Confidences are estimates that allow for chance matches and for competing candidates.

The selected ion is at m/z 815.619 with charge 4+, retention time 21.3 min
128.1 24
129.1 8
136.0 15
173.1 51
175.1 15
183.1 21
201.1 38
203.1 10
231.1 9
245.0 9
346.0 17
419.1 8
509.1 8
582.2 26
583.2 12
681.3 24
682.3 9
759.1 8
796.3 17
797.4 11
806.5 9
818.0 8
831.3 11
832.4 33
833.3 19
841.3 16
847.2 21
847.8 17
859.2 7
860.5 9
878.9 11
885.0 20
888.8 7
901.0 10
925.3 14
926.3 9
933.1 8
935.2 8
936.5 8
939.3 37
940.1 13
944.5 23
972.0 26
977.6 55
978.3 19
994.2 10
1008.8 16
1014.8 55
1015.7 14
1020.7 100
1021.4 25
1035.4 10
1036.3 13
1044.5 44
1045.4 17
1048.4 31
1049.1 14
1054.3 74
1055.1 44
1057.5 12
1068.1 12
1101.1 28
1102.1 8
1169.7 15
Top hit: VTEDYISNHITVSHHQDENDEDVYLMR (confidence 99%)
Bond coverage: 19 of 26; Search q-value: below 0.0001; Precursor neutral mass: 3258.447 Da; Order taken from the database: Y5-I6, H15-D20, L25-M26
Identified fragments:
1020.7 → y25(3+)
1054.3 → y26(3+)
977.6 → y24(3+)
173.1 → a2
1044.5 → y17(2+)
201.1 → b2
939.3 → y23(3+)
832.4 → y13(2+)
1101.1 → y18(2+)
582.2 → y4
681.3 → y5
944.5 → y15(2+)
847.2 → y21(3+)
796.3 → y6
136.0 → Imm-Y
175.1 → y1
1169.7 → y19(2+)
925.3 → y7
583.2 → y4 M+1
797.4 → y6 M+1
994.2 → y16(2+)
901.0 → y14(2+)
926.3 → y7 M+1
682.3 → y5 M+1
860.5 → b22(3+)
419.1 → y3
933.1 → y23-18(3+)
818.0 → y20(3+)

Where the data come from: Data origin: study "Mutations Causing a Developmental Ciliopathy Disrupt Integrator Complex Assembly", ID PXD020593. Organisms in this study: Drosophila melanogaster and Homo sapiens. Digestion enzyme: trypsin. MS used: Orbitrap Fusion. Fragment tolerance: 0.5 m/z.